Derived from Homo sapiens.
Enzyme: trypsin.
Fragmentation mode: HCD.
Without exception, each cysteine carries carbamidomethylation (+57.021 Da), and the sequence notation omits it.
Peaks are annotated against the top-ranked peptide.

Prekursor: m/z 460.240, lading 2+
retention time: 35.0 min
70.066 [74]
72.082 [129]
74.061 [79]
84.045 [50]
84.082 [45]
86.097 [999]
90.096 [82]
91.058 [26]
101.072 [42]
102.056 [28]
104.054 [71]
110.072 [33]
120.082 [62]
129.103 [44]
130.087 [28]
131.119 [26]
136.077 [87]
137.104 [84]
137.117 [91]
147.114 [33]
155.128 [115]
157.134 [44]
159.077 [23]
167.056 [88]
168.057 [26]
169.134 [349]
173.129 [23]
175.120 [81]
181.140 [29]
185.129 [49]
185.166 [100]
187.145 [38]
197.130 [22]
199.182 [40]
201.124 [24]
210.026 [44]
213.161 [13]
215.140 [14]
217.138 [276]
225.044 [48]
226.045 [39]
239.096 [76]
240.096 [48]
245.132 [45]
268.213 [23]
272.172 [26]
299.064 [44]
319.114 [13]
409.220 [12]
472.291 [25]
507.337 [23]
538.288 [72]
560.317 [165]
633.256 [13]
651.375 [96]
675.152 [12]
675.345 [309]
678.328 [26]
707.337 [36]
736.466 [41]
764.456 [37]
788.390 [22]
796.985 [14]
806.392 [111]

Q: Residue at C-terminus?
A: R, that is, arginine.

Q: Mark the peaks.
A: 86.097 -> imm(L/I); 675.345 -> y6; 217.138 -> a2; 560.317 -> y5; 806.392 -> y7; 175.120 -> y1; 104.054 -> imm(M); 84.045 -> imm(Q-NH3); 245.132 -> b2; 101.072 -> imm(Q); 201.124 -> int(SL); 173.129 -> int(SL-CO)

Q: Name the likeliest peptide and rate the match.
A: LMDGSLQR - probable, 95%

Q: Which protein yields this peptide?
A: Mitogen-activated protein kinase kinase kinase 4 (MAP3K4, Q9Y6R4), residues 549 to 556.

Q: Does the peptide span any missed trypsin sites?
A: None were missed.